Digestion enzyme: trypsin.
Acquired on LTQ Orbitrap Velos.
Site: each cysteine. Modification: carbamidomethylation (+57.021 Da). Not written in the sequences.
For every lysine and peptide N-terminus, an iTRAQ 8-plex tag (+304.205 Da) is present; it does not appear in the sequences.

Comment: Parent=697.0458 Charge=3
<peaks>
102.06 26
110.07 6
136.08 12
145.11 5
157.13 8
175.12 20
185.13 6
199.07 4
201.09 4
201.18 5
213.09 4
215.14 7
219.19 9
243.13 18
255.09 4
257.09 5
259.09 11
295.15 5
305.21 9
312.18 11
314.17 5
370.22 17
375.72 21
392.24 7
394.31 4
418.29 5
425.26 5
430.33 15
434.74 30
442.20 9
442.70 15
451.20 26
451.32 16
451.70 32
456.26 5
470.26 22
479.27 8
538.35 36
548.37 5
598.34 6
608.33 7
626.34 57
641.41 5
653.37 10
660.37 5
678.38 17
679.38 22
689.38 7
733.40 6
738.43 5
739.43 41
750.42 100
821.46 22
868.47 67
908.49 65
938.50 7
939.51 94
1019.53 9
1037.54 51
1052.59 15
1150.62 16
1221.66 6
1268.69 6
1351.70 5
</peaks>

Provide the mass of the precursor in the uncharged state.
By the relation M = (m/z − 1.00728) × 3, M is 2088.116 Da.

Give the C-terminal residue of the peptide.
Arginine [R].

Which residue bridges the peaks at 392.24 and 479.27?
The two peaks differ by 87.03; this matches serine (S), residue mass 87.03.

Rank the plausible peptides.
SSFLEALESAPDLLHR
Certainty: confident, 99%

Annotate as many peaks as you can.
750.42 = y6; 939.51 = b6; 868.47 = b5; 908.49 = y8; 626.34 = b3; 1037.54 = y9; 739.43 = b4; 538.35 = y4; 102.06 = immonium E; 821.46 = y7; 375.72 = y6^2; 175.12 = y1; 243.13 = LE internal; 1150.62 = y10; 1052.59 = b7; 312.18 = y2; 653.37 = y5; 1019.53 = y9-H2O; 479.27 = b2; 157.13 = AL-CO internal; 392.24 = b1; 608.33 = b3-H2O; 215.14 = LE-CO internal; 598.34 = a3; 1221.66 = y11; 185.13 = AL internal; 733.40 = y6-NH3; 110.07 = immonium H; 295.15 = y2-NH3; 425.26 = y3; 314.17 = LEA internal; 213.09 = PD internal; 201.09 = EA internal

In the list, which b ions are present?
b1, b2, b3, b4, b5, b6 and b7.

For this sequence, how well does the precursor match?
m/z calculated: 697.0459. Resulting error: -0.1 ppm.

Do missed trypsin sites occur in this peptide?
It has none.

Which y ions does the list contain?
y1, y2, y3, y4, y5, y6, y7, y8, y9, y10 and y11.